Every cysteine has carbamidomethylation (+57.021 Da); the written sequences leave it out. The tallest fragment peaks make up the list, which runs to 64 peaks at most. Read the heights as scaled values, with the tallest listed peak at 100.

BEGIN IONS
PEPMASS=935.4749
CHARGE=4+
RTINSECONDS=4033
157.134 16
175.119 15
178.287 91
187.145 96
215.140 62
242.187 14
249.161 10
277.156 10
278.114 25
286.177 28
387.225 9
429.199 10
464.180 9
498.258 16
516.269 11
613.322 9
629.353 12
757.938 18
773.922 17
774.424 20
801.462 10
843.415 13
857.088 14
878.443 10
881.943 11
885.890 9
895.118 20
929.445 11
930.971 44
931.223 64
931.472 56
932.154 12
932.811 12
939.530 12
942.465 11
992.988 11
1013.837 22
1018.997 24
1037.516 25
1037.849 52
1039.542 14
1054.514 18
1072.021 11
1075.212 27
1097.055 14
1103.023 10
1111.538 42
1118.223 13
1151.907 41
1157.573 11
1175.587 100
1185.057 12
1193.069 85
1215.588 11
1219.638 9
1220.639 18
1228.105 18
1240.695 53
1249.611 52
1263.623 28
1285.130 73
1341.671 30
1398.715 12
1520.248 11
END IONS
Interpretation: TLATELADELLAIYNANYQSEYRVEHEDIAKR (90%)
Modified residues: none
Precursor error: +4.5 ppm
Matched intensity: 69%
Neutral mass: 3737.870 Da
Peak annotations: 175.12: y1 | 187.15: a2 | 215.14: b2 | 249.16: int IY-CO | 277.16: int IY | 278.11: int YN | 286.18: b3 | 387.23: b4 | 429.20: int ELAD | 498.26: b5-H2O | 516.27: b5 | 629.35: b6 | 857.09: y21+++ | 881.94: y30++++ | 930.97: precursor-H2O++++ | 931.22: precursor-NH3++++ | 931.47: precursor-NH3++++ 13C | 1013.84: y25+++ | 1019.00: y16++ | 1037.52: y26+++ | 1037.85: y26+++ 13C | 1039.54: b10-H2O | 1054.51: y17++ | 1075.21: y27+++ | 1103.02: y18-NH3++ | 1111.54: y18++ | 1118.22: y28+++ | 1151.91: y29+++ | 1175.59: y30+++ | 1193.07: y19++ | 1249.61: y20++ | 1285.13: y21++ | 1341.67: y22++ | 1398.72: y11-NH3 | 1520.25: y25++

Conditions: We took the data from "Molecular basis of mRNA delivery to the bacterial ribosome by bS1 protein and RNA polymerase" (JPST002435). Sample source (organism): Escherichia coli. Recorded for this sample: fraction: peptide SEC fraction 5. Protease for the digest: trypsin. The mass spectrometer used was Orbitrap Fusion Lumos, with HCD as the fragmentation method.